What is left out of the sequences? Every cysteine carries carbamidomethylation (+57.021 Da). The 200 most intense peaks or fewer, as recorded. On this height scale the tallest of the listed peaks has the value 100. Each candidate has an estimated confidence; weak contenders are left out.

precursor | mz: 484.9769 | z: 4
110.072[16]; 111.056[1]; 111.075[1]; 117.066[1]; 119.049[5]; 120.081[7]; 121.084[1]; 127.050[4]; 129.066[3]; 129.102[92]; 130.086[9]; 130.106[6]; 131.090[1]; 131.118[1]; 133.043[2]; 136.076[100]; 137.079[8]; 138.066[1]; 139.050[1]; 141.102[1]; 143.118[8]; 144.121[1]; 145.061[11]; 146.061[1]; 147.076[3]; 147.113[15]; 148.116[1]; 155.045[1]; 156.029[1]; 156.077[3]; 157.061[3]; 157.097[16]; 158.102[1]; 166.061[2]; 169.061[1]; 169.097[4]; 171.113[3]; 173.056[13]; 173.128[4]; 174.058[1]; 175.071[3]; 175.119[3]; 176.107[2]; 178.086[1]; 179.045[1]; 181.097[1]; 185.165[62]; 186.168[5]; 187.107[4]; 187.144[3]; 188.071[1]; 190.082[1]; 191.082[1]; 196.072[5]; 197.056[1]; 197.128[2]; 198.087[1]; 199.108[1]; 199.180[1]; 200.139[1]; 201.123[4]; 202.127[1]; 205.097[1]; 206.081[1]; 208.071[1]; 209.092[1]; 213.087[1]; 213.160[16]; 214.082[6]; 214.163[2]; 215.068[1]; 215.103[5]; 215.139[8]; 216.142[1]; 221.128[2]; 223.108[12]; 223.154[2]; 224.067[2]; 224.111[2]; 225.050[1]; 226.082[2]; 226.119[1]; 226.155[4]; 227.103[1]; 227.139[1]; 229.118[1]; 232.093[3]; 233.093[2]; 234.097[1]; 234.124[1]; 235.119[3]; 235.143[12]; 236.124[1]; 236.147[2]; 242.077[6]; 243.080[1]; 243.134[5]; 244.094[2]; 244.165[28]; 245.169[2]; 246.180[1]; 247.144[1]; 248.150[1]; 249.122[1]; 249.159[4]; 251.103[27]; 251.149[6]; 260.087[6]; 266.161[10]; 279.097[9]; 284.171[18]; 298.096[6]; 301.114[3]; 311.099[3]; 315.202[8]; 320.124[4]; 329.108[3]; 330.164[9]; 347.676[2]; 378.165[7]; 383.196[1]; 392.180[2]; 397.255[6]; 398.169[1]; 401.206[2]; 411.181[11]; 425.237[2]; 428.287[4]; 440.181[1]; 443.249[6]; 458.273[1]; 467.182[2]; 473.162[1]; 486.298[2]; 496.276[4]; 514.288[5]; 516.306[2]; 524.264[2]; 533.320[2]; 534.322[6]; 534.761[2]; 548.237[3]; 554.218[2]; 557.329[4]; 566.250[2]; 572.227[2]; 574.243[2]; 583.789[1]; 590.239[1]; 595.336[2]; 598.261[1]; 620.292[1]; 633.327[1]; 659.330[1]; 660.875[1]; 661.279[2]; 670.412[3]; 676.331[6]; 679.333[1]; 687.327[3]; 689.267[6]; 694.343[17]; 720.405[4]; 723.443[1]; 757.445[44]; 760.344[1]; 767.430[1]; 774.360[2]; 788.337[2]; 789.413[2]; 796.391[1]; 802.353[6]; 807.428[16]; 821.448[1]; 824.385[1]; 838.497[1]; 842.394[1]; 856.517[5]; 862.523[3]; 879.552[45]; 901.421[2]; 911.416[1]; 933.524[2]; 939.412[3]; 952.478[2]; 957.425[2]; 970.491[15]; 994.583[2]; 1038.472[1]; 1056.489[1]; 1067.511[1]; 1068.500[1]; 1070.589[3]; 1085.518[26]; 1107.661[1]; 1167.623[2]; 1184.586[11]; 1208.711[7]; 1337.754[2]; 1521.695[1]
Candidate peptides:
- GVDGSSSYVDYLCHIHK	0.99
PTMs: only the fixed ones | Elemental formula: C84H125N23O28S | Calculated monoisotopic mass: 1935.8785 Da | Mass error: -0.0 ppm | Matched intensity: 42% | Bond coverage: 10 of 16 | Observed mass: 1935.878 Da
Peak assignments:
ion	m/z
Y immonium	136.076
a2	129.102
y8	1085.518
y2	284.171
y5	694.343
y6	807.428
b2	157.097
H immonium	110.072
y7	970.491
y1	147.113
y9	1184.586
internal LCH	411.181
y2-H2O	266.161
y1-NH3	130.086
Y immonium M+1	137.079
internal YVD	378.165
internal DGS	260.087
internal DGS-H2O	242.077
a2 M+1	130.106
internal GSS-H2O	214.082
y3	397.255
internal GSS	232.093
internal CHIH	548.237
internal LCHI	524.264
internal DYL	392.180
C(cam) immonium	133.043
y5++	347.676
internal YLCH	574.243
y4-H2O	516.306
b7-H2O	572.227
y14-H2O++	824.385
b5-H2O	398.169
y9-H2O++	583.789
b2 M+1	158.102
b7	590.239
y1 M+1	148.116
y8-NH3	1068.500
y8-H2O	1067.511
internal DGS-H2O M+1	243.080
y1-NH3 M+1	131.090
H immonium M+1	111.075

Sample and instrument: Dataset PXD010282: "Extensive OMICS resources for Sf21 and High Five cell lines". The study covers Spodoptera frugiperda and Trichoplusia ni. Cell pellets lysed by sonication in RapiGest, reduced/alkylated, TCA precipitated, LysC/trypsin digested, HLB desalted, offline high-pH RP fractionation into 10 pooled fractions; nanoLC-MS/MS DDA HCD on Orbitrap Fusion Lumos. Experimental condition: strain: Sf21; material: cells; extract: tryptic peptides, high pH reversed-phase prefractionated; method: MaxQuant Andromeda peak list, HCD FTMS. Digestion of the proteins employed trypsin. These are deconvoluted peaks, so an ion of higher charge, the precursor included, can appear at its 1+ m/z.